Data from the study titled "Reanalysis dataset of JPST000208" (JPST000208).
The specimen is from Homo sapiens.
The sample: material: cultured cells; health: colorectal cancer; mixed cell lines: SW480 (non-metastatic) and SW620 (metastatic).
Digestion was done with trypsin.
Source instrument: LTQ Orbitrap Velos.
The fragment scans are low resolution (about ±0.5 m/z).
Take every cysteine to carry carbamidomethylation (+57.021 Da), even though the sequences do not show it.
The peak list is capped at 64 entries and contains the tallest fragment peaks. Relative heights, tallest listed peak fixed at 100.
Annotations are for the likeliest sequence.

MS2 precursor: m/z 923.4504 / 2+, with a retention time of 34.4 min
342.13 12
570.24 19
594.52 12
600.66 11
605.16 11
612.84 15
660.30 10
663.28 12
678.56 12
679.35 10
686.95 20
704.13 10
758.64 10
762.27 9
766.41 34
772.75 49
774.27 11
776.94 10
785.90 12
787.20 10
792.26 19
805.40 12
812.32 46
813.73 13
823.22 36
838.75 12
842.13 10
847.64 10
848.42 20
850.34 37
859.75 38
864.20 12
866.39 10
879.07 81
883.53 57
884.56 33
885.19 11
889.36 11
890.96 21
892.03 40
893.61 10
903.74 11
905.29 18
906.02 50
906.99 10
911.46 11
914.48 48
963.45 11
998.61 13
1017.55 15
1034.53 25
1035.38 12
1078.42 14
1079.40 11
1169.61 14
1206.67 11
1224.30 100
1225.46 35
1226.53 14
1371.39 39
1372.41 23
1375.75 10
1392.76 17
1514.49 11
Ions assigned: y5 at 570.24, y7 +EI at 812.32, y8 +A at 883.53, y9 +D at 998.61, y11 +PE at 1224.30, y11 2+ at 612.84, y12 +F at 1371.39, y13 2+ +C at 766.41, y14 2+ +L at 823.22, b7 at 848.42, b8 +D at 963.45, b9 +A at 1034.53, b15 2+ at 850.34, b5-NH3 at 605.16, y15 2+ or y8-NH3 at 866.39, p-H2O 2+ at 914.48, y8 iso1 at 884.56, b9 iso1 at 1035.38, y11 iso1 at 1225.46, y12 iso1 at 1372.41
Peptide: NSLCFPEDAEISKHAK
How sure: very strong
PTMs: only the fixed ones
Formula: C79H124N22O27S
Calculated mass: 1844.8727 Da
Intensity explained: 46%
Backbone bonds with an ion: 9 of 15
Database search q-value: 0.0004
Protein: Rho-associated protein kinase 2 (ROCK2, O75116)
Residues whose order the peaks leave open: N1-S2, P6-E7, E10-I11, S12-A15